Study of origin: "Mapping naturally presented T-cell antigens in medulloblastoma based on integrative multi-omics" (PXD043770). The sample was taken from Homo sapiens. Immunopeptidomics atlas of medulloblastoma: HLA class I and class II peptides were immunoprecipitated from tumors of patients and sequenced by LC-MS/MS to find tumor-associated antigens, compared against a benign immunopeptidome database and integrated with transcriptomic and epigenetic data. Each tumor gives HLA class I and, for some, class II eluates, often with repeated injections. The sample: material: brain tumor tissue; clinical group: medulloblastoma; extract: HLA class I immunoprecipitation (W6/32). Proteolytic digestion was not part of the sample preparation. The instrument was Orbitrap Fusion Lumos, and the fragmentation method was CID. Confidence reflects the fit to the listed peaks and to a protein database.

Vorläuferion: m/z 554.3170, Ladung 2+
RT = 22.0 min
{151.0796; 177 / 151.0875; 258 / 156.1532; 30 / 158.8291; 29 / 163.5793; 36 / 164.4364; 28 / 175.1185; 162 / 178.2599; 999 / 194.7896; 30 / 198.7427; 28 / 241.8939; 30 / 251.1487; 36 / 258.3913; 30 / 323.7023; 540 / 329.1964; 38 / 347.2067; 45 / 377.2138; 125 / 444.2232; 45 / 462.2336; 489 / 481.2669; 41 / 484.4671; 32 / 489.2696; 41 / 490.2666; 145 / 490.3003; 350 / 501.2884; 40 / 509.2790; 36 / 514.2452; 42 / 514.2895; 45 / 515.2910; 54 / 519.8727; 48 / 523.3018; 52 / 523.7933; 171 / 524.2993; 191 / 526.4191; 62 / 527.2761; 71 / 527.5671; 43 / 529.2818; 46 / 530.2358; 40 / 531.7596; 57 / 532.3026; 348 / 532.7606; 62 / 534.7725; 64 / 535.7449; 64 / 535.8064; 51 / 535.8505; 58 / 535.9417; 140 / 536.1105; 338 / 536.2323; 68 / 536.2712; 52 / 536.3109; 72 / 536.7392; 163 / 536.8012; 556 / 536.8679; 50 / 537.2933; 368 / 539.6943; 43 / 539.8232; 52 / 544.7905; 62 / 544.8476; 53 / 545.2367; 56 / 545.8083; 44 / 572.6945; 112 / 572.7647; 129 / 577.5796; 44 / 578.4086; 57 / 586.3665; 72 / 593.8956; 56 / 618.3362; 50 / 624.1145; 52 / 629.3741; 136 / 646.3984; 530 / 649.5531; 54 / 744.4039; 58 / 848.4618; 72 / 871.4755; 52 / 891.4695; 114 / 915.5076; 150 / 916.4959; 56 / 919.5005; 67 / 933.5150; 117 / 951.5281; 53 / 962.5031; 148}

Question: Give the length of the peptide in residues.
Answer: 9 residues in total.

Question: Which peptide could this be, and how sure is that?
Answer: KAFDRITTR
Reliability: firm
Alternatives: none found

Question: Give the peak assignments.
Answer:
y1 175.1185
y3 377.2138
y4 490.3003
y5 646.3984
y5 2+ 323.7023
y8 2+ 490.2666
b3 347.2067
b4 462.2336
b5 618.3362
b8 933.5150
y5-NH3 629.3741
y6-NH3 744.4039
y7-NH3 891.4695
y8-NH3 962.5031
y8-H2O 2+ 481.2669
b3-H2O 329.1964
b4-H2O 444.2232
b8-H2O 915.5076
prec-NH3 2+ 545.8083

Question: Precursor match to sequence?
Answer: The calculated m/z is 554.3171, so the error is -0.2 ppm.